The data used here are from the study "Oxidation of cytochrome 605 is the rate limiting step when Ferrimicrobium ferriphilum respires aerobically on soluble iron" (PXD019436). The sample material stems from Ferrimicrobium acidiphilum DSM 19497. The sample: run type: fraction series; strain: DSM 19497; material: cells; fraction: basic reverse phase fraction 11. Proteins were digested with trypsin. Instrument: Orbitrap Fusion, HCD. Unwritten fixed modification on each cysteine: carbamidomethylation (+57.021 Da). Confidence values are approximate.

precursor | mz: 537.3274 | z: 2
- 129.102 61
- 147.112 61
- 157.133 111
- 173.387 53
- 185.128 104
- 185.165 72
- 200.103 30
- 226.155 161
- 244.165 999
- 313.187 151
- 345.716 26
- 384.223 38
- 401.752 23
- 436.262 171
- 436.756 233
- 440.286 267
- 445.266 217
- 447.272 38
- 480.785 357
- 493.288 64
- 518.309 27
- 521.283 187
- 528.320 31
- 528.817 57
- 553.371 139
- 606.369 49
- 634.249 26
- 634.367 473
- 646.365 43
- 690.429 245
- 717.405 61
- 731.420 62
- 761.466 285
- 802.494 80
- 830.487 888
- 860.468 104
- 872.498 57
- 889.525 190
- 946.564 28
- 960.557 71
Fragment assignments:
ion	m/z
y1-H2O	129.102
y1	147.112
a2	157.133
b2	185.128
int AQ	200.103
y2-H2O	226.155
y2	244.165
b3	313.187
y6(2+)	345.716
b4	384.223
y8-NH3(2+)	436.756
y4	440.286
y8(2+)	445.266
int HLPV	447.272
y9(2+)	480.785
a5	493.288
b5	521.283
precursor-H2O(2+)	528.320
precursor-NH3(2+)	528.817
y5	553.371
a6	606.369
b6	634.367
y6	690.429
b7	731.420
y7	761.466
a8	802.494
b8	830.487
y8-NH3	872.498
y8	889.525
y9	960.557
Call: LAQAHLPVPK
Confidence: confident, 99%
Lower-ranked matches: none in contention
Mods: none
Formula: C50H84N14O12
Calculated mass: 1072.6393 Da
Error: +0.9 ppm
Intensity explained: 90%
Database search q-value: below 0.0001
Source protein: Putative ABC transporter-binding protein (FEAC_27220, A0A0D8FQH5)
Residues: 175-184
Observed mass: 1072.640 Da